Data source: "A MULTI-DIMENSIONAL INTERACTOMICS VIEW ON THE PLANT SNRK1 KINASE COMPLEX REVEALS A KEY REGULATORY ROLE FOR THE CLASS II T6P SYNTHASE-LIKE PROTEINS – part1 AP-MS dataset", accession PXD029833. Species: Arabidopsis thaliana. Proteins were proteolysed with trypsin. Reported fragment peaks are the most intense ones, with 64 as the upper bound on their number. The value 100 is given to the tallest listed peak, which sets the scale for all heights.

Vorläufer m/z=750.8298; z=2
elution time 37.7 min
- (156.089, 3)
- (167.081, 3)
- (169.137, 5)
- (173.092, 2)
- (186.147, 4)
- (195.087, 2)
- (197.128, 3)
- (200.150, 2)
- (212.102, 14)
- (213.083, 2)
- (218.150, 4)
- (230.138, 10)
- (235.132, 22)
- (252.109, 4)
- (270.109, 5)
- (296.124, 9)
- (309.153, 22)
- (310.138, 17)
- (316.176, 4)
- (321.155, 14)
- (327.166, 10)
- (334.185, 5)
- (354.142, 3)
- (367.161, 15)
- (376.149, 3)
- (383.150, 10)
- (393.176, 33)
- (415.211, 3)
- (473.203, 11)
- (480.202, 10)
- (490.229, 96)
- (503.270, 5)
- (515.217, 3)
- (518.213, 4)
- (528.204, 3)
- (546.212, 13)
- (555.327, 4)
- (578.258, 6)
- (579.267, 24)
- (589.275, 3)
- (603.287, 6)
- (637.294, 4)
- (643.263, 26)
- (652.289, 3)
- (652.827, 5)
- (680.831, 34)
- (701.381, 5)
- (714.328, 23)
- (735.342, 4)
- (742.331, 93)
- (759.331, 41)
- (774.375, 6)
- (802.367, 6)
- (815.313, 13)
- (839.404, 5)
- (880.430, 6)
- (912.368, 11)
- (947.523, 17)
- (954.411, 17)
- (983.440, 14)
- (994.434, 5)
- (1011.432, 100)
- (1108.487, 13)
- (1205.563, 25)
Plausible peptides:
1. VPHGGMYPN[+0.9840]GPPNY (very likely)
Modifications: deamidation on N9; Chemical formula: C68H93N17O20S; Calculated monoisotopic mass: 1499.6503 Da; Mass error: -3.5 ppm; Matched intensity: 65%; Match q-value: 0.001; Source protein: UBP1-associated protein 2C (UBA2C, Q9LKA4); Organism: Arabidopsis thaliana; Neutral mass: 1499.645 Da
Assigned peaks:
m/z 195.087: int(HG)
m/z 197.128: b2
m/z 212.102: int(PN)
m/z 252.109: int(HGG)
m/z 270.109: int(PN[+0.9840]G)
m/z 296.124: y2
m/z 309.153: int(PPN)
m/z 316.176: b3-H2O
m/z 334.185: b3
m/z 367.161: int(PN[+0.9840]GP)
m/z 376.149: y3-NH3
m/z 383.150: int(HGGM)
m/z 393.176: y3
m/z 473.203: y4-NH3
m/z 480.202: int(PHGGM)
m/z 490.229: y4
m/z 578.258: int(PN[+0.9840]GPPN)
m/z 579.267: b6
m/z 643.263: int(PHGGMY)
m/z 742.331: b7
m/z 759.331: y7
m/z 954.411: b9
m/z 983.440: a10
m/z 1011.432: b10
m/z 1108.487: b11